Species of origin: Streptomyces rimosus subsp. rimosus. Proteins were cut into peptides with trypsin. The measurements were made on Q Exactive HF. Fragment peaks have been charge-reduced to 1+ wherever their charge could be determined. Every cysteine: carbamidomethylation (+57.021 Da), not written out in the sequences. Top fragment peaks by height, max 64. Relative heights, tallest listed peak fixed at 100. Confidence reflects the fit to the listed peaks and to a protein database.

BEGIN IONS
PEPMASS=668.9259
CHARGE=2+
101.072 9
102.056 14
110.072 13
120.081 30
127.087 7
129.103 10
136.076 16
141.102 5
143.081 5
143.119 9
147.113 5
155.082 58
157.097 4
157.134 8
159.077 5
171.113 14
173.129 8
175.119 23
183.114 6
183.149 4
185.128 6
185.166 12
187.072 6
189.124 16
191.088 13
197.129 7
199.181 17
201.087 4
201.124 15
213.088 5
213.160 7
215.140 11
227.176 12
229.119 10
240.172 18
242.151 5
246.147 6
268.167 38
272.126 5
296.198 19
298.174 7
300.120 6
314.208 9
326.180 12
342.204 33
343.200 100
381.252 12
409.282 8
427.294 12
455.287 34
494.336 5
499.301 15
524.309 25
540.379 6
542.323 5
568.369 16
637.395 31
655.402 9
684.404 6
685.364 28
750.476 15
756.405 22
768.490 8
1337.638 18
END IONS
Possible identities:
  LIDLLISLIPGIG (fairly high)
Modifications: none
Precursor mass error: -0.4 ppm
Explained intensity: 38%
Backbone bonds with an ion: 8 of 12
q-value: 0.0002
From protein: Potassium-transporting ATPase ATP-binding subunit (kdpB1, A0ABY3YXL4)
Residues: 692-704
Observed mass: 1335.837 Da
Ion assignments: 189.124 y2; 246.147 y3; 343.200 y4; 227.176 b2; 342.204 b3; 455.287 b4; 568.369 b5; 768.490 b7; 171.113 y2-H2O; 750.476 b7-H2O; 199.181 a2; 314.208 a3; 427.294 a4; 540.379 a5; 268.167 internal IPG; 381.252 internal LIPG